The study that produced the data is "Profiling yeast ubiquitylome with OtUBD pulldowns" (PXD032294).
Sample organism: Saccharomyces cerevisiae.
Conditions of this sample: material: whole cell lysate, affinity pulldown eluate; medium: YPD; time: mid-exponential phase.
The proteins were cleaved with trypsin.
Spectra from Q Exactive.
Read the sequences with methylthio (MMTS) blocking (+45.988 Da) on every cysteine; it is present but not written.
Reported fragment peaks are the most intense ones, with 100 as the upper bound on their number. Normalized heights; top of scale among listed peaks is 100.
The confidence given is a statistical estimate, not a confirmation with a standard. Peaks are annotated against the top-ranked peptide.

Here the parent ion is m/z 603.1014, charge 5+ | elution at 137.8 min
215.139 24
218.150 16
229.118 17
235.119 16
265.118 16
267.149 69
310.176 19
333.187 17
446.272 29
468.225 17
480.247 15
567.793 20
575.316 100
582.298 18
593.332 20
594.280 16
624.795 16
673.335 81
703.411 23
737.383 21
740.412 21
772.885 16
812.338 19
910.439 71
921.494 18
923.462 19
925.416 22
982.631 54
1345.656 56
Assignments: 333.187 (y3); 446.272 (y4); 575.316 (y5); 624.795 (y11^2); 673.335 (y12^2); 703.411 (y6); 1345.656 (y12)
Potential peptides:
* VGGLPHYTIWHIYEPSDDDLKEIASR: uncertain, 60%